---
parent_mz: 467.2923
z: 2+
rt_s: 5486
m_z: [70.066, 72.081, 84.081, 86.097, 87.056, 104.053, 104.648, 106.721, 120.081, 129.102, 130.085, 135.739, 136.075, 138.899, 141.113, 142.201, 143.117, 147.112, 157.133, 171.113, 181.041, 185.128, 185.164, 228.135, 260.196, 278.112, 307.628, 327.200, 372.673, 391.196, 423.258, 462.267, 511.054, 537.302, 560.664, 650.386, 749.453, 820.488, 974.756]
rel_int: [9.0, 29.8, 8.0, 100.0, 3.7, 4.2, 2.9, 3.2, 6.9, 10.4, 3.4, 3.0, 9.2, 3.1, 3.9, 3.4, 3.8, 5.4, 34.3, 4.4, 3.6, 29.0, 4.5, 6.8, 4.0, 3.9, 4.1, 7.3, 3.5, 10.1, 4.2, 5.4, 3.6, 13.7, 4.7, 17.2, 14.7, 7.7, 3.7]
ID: LAVLNYLK (0.99)
Chemical formula: C45H76N10O11
Monoisotopic mass: 932.5695 Da
Error: +0.6 ppm
Matched intensity: 82%
Backbone bonds with an ion: 7 of 7
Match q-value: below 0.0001
Order taken from the database: none
Marked peaks: 147.112 y1 +K; 260.196 y2 +L; 423.258 y3 +Y; 537.302 y4 +N; 650.386 y5 +L; 749.453 y6 +V; 820.488 y7 +A; 185.128 b2 +LA; 129.102 y1-H2O; 130.085 y1-NH3; 157.133 a2; 143.117 internal-AV-CO; 171.113 internal-AV; 228.135 internal-LN; 278.112 internal-NY; 327.200 internal-VLN; 391.196 internal-LNY; 72.081 immonium V; 84.081 immonium K-NH3; 86.097 immonium L/I; 87.056 immonium N; 136.075 immonium Y

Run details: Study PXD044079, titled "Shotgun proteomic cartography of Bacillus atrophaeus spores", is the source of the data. The sample derives from Bacillus atrophaeus ATCC 9372. Experimental condition: strain: ATCC 9372; material: spores; extract: SDS-PAGE single band, trypsin digest. Peptides were generated by digestion with trypsin. For these measurements the instrument was Q Exactive HF.